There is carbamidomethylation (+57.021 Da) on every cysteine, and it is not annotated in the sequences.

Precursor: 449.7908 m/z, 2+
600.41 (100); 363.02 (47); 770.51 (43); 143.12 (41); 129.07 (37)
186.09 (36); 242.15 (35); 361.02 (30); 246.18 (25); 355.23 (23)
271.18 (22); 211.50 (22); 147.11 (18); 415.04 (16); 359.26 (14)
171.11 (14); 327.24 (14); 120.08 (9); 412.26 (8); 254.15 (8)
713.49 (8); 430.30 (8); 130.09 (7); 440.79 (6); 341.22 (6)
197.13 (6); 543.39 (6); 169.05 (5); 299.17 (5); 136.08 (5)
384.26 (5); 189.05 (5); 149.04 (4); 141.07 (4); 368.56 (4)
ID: GAGLGLAIVK, very high, 99%
Precursor error: +2.6 ppm
Matched intensity: 64%
Backbone bonds with an ion: 8 of 9
Protein: histidine kinase (BruAb1_2074, Q57AG1)
Matched peaks: 600.41 (y6), 770.51 (y8), 143.12 (GL-CO internal), 186.09 (b3), 242.15 (AGL internal), 246.18 (y2), 355.23 (LGLA internal), 271.18 (a4), 147.11 (y1), 359.26 (y3), 171.11 (GL internal), 713.49 (y7), 430.30 (y4), 130.09 (y1-NH3), 440.79 (p-H2O^2+), 341.22 (GLGL internal), 543.39 (y5), 299.17 (b4)

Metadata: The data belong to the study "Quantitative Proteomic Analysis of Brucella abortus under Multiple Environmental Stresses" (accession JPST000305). Species sampled: Brucella abortus. Sample details: strain: 104-M; material: cells. The digestion used trypsin. Mass spectrometer: Q Exactive.